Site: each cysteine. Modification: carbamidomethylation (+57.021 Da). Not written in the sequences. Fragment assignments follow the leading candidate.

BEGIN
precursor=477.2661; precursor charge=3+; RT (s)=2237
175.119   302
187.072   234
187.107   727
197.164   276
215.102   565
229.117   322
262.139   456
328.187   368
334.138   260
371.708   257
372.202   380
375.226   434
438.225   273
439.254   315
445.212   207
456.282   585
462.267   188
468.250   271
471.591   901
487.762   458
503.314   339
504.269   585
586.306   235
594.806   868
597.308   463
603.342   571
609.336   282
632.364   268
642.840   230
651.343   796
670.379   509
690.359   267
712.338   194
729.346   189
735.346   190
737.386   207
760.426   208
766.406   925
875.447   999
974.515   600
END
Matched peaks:
* 262.139 = y(2) +DK
* 375.226 = y(3) +I
* 503.314 = y(4) +K
* 632.364 = y(5) +E
* 760.426 = y(6) +Q
* 875.447 = y(7) +D
* 438.225 = y(7)++
* 974.515 = y(8) +V
* 487.762 = y(8)++
* 594.806 = y(10)++ +DV
* 651.343 = y(11)++ +L
* 456.282 = b(4)
* 670.379 = b(6) +VD
* 371.708 = y(6)-H2O++
* 372.202 = y(6)-NH3++
* 586.306 = y(10)-NH3++
* 642.840 = y(11)-NH3++
* 439.254 = b(4)-NH3
* 471.591 = prec-NH3+++
* 187.107 = int(DV-CO)
* 215.102 = int(DV)
* 229.117 = int(LD)
* 328.187 = int(LDV)
Peptide call: KLDVVDQEKIDK (0.99)
Chemical formula: C62H108N16O22
Explained intensity: 66%
Bonds covered: 9 of 11
Measured neutral mass: 1428.776 Da

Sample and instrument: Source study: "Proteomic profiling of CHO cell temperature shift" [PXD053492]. Biological source: Cricetulus griseus. The peptides result from digestion with trypsin. Precursors were fragmented using HCD; instrument: Orbitrap Eclipse.